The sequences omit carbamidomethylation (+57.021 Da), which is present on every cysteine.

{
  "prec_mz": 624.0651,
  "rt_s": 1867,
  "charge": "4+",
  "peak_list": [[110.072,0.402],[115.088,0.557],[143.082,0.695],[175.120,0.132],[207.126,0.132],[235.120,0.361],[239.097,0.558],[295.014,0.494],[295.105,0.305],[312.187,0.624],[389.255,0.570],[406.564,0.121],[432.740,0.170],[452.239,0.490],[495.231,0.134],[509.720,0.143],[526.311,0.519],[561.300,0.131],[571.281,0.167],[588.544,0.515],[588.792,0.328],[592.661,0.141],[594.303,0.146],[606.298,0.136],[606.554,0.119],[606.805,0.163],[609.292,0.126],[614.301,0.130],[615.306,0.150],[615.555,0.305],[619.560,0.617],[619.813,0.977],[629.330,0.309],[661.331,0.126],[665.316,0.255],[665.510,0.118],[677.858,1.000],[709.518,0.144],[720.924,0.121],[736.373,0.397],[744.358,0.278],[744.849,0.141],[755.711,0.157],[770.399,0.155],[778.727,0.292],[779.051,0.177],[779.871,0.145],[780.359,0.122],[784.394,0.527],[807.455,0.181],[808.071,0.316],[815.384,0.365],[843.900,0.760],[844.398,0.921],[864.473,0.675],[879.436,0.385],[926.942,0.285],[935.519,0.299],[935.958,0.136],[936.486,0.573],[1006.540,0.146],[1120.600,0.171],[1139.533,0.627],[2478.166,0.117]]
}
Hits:
- AAAGSHQLSMGQPHNAAGPSPHTLR | 99%
Elemental formula: C104H165N37O33S
Share of listed intensity explained: 73%
Cleavages seen: 16 of 24
What each peak is: imm(H) at 110.072; a2 at 115.088; b2 at 143.082; y1 at 175.120; internal-PH-CO at 207.126; internal-PH at 235.120; y5++ at 312.187; y3 at 389.255; y8++ at 432.740; y13+++ at 452.239; b6 at 495.231; y4 at 526.311; y23++++ at 588.544; y23++++ isotope at 588.792; precursor-H2O++++ at 619.560; precursor-NH3++++ at 619.813; y12++ at 629.330; y13++ at 677.858; b8 at 736.373; b15++ at 744.358; y15++ at 770.399; b16++ at 779.871; y23+++ at 784.394; y7 at 807.455; y24+++ at 808.071; b17++ at 815.384; b18++ at 843.900; b18++ isotope at 844.398; y8 at 864.473; y17++ at 879.436; b20-H2O++ at 926.942; y9 at 935.519; b20++ at 935.958; y10 at 1006.540; y11 at 1120.600; b12 at 1139.533

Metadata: organism=Homo sapiens. Fragmented using HCD.